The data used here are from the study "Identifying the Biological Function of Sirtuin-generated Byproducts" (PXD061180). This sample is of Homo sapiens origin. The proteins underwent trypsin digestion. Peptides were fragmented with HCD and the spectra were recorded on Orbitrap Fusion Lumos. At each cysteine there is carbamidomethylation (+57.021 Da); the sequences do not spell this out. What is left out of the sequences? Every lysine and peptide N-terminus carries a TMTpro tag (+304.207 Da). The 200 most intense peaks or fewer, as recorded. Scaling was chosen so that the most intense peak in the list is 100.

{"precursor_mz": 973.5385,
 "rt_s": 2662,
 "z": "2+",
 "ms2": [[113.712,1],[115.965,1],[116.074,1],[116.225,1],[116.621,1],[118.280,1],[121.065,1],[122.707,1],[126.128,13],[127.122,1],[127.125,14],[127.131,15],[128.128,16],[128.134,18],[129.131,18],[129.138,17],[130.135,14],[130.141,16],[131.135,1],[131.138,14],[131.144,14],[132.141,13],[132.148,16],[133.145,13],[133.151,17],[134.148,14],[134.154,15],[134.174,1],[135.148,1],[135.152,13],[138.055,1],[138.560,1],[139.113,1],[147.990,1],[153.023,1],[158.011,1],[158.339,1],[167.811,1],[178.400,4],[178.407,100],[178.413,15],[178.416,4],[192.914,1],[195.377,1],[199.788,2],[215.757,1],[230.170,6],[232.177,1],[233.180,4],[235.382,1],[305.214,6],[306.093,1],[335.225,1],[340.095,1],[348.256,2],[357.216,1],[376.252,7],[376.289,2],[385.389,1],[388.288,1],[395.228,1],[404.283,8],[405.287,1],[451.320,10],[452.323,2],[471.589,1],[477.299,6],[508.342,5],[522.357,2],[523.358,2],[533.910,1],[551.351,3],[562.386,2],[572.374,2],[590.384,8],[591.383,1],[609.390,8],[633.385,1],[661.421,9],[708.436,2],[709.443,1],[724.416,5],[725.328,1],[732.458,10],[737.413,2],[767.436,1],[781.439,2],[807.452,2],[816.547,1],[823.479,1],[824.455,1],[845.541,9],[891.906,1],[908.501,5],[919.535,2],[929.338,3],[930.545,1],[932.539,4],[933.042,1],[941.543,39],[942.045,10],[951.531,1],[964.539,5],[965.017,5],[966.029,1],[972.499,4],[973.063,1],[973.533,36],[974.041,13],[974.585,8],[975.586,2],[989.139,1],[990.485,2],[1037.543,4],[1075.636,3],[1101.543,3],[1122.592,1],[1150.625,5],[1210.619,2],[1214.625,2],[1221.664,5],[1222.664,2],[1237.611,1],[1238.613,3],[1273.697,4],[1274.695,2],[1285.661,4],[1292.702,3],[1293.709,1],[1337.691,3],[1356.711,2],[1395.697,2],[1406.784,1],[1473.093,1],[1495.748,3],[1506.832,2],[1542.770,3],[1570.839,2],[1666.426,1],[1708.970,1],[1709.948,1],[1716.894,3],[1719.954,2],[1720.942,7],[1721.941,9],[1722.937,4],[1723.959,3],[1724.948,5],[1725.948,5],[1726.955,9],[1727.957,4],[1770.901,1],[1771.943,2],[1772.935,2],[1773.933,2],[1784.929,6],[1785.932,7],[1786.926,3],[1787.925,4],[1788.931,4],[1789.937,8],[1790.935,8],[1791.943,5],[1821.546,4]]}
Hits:
1. ATLAALETM[Oxidation]DTGK (prob. 0.99)
Chemical formula: C71[13C]14H146N16[15N]4O28S | Backbone bonds with an ion: 11 of 12 | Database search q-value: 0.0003 | From protein: Retinaldehyde dehydrogenase 3 (ALDH1A3, P47895) | Organism: Homo sapiens | Measured neutral mass: 1945.062 Da | Stretches of unproven order: E7-T8
Peak assignments: 941.543 -> prec-CH4SO++ | 129.131 -> tag reporter | 128.134 -> tag reporter | 129.138 -> tag reporter | 133.151 -> tag reporter | 132.148 -> tag reporter | 128.128 -> tag reporter | 130.141 -> tag reporter | 127.131 -> tag reporter | 134.154 -> tag reporter | 134.148 -> tag reporter | 127.125 -> tag reporter | 131.144 -> tag reporter | 130.135 -> tag reporter | 131.138 -> tag reporter | 132.141 -> tag reporter | 133.145 -> tag reporter | 135.152 -> tag reporter | 126.128 -> tag reporter | 942.045 -> prec-CH4SO++ iso1 | 451.320 -> y1 | 732.458 -> b5 | 661.421 -> b4 | 845.541 -> b6 | 609.390 -> y3 | 590.384 -> b3 | 376.252 -> b1 | 477.299 -> b2 | 305.214 -> tag ion | 908.501 -> y6-CH4SO | 964.539 -> prec-H2O++ | 508.342 -> y2 | 724.416 -> y4 | 1221.664 -> y9-CH4SO | 1150.625 -> y8-CH4SO | 1285.661 -> y9 | 1273.697 -> b10-CH4SO | 1037.543 -> y7-CH4SO | 1075.636 -> b8 | 1292.702 -> y10-CH4SO | 1337.691 -> b10 | 1101.543 -> y7 | 807.452 -> y5-CH4SO | 1356.711 -> y10 | 1214.625 -> y8 | 1222.664 -> y9-CH4SO iso1 | 1506.832 -> y12-CH4SO | 572.374 -> b3-H2O | 562.386 -> a3 | 452.323 -> y1 iso1 | 1570.839 -> y12 | 348.256 -> a1 | 1274.695 -> b10-CH4SO iso1 | 1293.709 -> y10-CH4SO iso1 | 127.122 -> tag reporter | 357.216 -> int. TLAA | 591.383 -> y3-H2O | 131.135 -> tag reporter | 135.148 -> tag reporter